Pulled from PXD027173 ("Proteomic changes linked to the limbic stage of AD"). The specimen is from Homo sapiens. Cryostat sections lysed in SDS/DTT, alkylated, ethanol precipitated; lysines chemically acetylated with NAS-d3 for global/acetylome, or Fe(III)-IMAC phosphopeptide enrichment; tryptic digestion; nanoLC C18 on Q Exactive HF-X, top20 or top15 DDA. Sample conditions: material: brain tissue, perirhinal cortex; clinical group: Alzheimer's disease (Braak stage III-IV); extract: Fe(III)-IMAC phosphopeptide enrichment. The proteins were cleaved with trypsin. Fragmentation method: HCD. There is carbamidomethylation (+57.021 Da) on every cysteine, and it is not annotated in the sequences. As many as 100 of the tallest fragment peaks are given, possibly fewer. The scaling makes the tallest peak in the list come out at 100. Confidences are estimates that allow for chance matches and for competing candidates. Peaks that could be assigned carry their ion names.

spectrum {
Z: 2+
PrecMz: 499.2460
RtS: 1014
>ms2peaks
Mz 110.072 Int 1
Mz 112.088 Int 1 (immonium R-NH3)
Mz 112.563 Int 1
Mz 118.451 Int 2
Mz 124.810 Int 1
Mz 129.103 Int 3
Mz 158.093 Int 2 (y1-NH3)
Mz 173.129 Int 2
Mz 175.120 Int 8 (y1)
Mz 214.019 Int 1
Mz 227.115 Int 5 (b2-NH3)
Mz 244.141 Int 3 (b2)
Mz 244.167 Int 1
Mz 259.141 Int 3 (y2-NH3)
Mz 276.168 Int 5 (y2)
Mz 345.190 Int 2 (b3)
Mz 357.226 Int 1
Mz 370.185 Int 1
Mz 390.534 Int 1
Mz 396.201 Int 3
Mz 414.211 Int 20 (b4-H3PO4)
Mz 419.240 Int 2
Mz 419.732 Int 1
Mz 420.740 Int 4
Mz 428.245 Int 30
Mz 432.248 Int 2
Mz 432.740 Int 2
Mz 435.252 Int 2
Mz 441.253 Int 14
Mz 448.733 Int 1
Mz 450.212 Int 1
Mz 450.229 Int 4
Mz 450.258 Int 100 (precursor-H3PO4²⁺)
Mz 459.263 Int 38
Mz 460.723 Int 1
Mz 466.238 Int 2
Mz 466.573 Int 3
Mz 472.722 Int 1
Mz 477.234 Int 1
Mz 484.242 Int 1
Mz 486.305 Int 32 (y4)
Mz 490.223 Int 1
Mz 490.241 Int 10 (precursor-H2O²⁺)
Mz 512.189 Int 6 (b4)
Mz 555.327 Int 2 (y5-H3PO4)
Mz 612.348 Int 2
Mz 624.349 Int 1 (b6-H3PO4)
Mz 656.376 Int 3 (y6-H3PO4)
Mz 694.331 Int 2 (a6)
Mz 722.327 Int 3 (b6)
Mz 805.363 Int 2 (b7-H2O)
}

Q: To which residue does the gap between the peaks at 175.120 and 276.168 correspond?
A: The distance between the peaks is 101.048, which fits the residue mass of threonine (T), 101.048.

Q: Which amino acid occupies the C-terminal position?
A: R, arginine.

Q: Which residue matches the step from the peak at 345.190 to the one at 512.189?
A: It works out to 166.999, which fits serine (S) with phosphorylation (residue mass 166.998).

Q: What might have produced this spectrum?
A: SRTS[Phospho]PITR
Estimated confidence: almost certain

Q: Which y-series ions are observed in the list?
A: y1, y2 and y4.

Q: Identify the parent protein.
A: Serine/arginine repetitive matrix protein 2 (SRRM2, Q9UQ35), residues 1972 to 1979.